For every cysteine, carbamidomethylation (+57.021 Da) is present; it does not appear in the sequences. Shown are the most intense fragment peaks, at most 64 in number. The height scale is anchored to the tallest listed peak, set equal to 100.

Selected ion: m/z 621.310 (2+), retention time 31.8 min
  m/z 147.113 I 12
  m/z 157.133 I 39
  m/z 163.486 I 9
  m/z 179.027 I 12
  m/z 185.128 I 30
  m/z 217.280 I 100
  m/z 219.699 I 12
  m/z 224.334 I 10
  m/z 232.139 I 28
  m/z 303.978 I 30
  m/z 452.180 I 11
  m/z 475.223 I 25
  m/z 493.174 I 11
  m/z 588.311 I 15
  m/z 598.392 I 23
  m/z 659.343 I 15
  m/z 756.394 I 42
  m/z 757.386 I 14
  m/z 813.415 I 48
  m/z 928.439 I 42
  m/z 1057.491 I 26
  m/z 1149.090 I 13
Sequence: LAEDGPALQDGR
Confidence: almost certain
PTMs: none
Elemental formula: C51H84N16O20
Calculated mass: 1240.6048 Da
Share of listed intensity explained: 55%
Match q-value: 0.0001
Protein's organism: Danio rerio
Measured neutral mass: 1240.605 Da
Residues the ladder does not order: L1-A2, Q9-D10, G11-R12
Explained peaks:
y8: 813.415
y7: 756.394
y9: 928.439
a2: 157.133
b2: 185.128
y2: 232.139
y10: 1057.491
y4: 475.223
y5: 588.311
y6: 659.343

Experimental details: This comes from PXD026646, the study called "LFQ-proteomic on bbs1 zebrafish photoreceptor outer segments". Sample origin: Danio rerio. Digestion: trypsin. Setup: Q Exactive HF, HCD.